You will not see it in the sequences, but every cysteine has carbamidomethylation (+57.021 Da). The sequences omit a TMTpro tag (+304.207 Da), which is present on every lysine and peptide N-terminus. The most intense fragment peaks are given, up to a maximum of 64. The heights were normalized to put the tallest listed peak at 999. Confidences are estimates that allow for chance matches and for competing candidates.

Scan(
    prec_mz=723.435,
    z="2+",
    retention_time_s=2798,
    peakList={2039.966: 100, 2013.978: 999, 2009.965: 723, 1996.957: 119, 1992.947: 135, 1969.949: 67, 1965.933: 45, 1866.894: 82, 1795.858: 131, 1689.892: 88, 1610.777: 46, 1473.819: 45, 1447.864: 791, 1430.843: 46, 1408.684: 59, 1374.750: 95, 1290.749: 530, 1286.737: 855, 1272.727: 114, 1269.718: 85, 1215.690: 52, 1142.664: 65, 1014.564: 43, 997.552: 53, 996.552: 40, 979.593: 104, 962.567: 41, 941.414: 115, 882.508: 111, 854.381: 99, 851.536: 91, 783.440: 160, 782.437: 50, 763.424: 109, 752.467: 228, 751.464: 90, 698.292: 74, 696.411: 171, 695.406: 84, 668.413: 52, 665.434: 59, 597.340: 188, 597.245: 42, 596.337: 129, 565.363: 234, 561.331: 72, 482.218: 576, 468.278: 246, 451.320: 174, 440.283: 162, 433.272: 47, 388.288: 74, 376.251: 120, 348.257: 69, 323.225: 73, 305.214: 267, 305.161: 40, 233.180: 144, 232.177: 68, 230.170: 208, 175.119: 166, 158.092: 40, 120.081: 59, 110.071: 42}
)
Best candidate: YQVSVNK
Conf.: 0.90
Other possibilities: none
Modifications: only the fixed ones; Chemical formula: C53[13C]14H110N12[15N]4O18; Protein match: Fibrinogen beta chain (Fgb, P14480); Protein positions: 356-362; Protein's organism: Rattus norvegicus; Stretches of unproven order: none
Labelled peaks:
mz,ion
305.214,whole tag
440.283,a(1)
451.320,y(1)
468.278,b(1)
565.363,y(2)
596.337,b(2)
695.406,b(3)
751.464,y(4)
782.437,b(4)

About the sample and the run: The biological material was derived from Rattus norvegicus. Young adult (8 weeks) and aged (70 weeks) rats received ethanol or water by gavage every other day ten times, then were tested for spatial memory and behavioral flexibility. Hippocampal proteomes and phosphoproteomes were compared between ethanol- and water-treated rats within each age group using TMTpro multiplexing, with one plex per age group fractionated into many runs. Protein cleavage by trypsin. Which instrument? Q Exactive HF.